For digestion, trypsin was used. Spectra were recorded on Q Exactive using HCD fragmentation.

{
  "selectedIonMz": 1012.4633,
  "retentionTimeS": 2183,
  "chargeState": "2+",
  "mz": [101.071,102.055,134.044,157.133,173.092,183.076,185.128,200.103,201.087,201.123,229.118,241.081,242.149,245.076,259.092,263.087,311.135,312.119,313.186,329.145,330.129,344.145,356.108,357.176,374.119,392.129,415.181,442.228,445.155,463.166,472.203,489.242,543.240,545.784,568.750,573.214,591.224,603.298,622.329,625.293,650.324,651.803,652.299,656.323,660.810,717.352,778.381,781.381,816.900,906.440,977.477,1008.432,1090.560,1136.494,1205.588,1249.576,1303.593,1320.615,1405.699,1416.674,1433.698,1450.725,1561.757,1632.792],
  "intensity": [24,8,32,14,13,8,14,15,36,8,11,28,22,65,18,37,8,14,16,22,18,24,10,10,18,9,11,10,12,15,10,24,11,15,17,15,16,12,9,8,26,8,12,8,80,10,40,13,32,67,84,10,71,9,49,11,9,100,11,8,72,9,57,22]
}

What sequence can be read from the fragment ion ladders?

The precursor's neutral mass is 2022.912 Da, given m/z 1012.4633 and charge 2+.

Reading the y ions from the C-terminus, with water plus a proton (19.018) as the start:
y1 134.044: +115.026 = D
y2 263.087: +129.043 = E
y3 392.129: +129.042 = E
y4 463.166: +71.037 = A
y5 591.224: +128.058 = Q
From the last y ion up to MH+: 1432.70 = residues not identified by this step

Stepping through the b ions from the N-terminus, beginning from a proton (1.007):
b2 185.128: +184.121 = possibly A + L/I
b3 313.186: +128.058 = Q
b4 442.228: +129.042 = E
b6 650.324: +208.096 = possibly A + H
b7 778.381: +128.057 = Q
b8 906.440: +128.059 = Q
b9 977.477: +71.037 = A
b10 1090.560: +113.083 = L/I
b11 1205.588: +115.028 = D
b12 1320.615: +115.027 = D
b13 1433.698: +113.083 = L/I
b14 1561.757: +128.059 = Q
b15 1632.792: +71.035 = A
From: last b ion; to: whole peptide (MH+ - H2O); difference: 373.12 = residues not identified by this step

That gives (184.121 Da)QE(208.096 Da)QQALDDLQAEED; these steps do not settle the rest. L = Leu or Ile.

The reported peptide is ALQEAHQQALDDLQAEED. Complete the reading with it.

The gap of 184.121 is AL, calculated 184.121.
The gap of 208.096 is AH, calculated 208.096.
The peptide's calculated mass is 2022.913 Da.

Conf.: near certain
Fragment ions:
134.044	y1
263.087	y2
392.129	y3
463.166	y4
591.224	y5
185.128	b2
313.186	b3
442.228	b4
650.324	b6
778.381	b7
906.440	b8
977.477	b9
489.242	b9^2+
1090.560	b10
545.784	b10^2+
1205.588	b11
603.298	b11^2+
1320.615	b12
660.810	b12^2+
1433.698	b13
717.352	b13^2+
1561.757	b14
781.381	b14^2+
1632.792	b15
816.900	b15^2+
245.076	y2-H2O
374.119	y3-H2O
445.155	y4-H2O
573.214	y5-H2O
1303.593	b12-NH3
651.803	b12-H2O^2+
652.299	b12-NH3^2+
1416.674	b13-NH3
157.133	a2
622.329	a6
1405.699	a13
173.092	internal EA-CO
183.076	internal EA-H2O
200.103	internal QA
201.087	internal EA
201.123	internal LD-CO
229.118	internal LD
241.081	internal EE-H2O
242.149	internal LQ
259.092	internal EE
311.135	internal QEA-H2O
312.119	internal AEE-H2O
329.145	internal QEA
330.129	internal AEE
344.145	internal LDD
357.176	internal DLQ
415.181	internal ALDD
472.203	internal DDLQ
101.071	Q immonium
102.055	E immonium